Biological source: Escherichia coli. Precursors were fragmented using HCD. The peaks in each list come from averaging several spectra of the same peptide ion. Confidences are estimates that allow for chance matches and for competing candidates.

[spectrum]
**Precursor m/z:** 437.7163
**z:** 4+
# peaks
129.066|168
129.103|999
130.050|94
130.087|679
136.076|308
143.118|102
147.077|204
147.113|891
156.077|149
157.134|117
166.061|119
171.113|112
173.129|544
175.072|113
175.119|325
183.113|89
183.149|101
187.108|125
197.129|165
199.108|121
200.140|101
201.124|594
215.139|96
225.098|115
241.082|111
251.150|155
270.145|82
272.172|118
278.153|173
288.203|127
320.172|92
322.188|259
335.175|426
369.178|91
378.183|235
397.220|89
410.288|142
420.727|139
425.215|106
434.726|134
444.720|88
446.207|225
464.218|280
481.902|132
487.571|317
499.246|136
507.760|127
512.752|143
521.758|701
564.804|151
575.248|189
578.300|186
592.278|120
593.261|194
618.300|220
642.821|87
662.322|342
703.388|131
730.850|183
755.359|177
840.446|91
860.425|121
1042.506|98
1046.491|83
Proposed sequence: SSIHSYRGPGLEEGMK (confidence 0.99)
Formula: C74H118N22O25S | Source protein: 2-dehydro-3-deoxyphosphooctonate aldolase (kdsA, P0A715) | Protein positions: 64-79 | Species: Escherichia coli | Residues whose order the peaks leave open: S5-G8, P9-G10
Matched peaks: 147.113 [y1], 278.153 [y2], 335.175 [y3], 464.218 [y4], 593.261 [y5], 860.425 [y8], 662.322 [y12^2], 730.850 [y13^2], 487.571 [y13^3], 175.072 [b2], 425.215 [b4], 444.720 [b8^2], 1042.506 [b10], 521.758 [b10^2], 578.300 [b11^2], 642.821 [b12^2], 129.103 [y1-H2O], 130.087 [y1-NH3], 446.207 [y4-H2O], 575.248 [y5-H2O], 270.145 [b3-H2O], 512.752 [b10-H2O^2], 147.077 [a2], 397.220 [a4], 143.118 [int. GL-CO], 171.113 [int. GL], 173.129 [int. SI-CO], 183.113 [int. SI-H2O], 201.124 [int. SI], 225.098 [int. HS], 251.150 [int. IH], 320.172 [int. YR], 136.076 [immonium Y]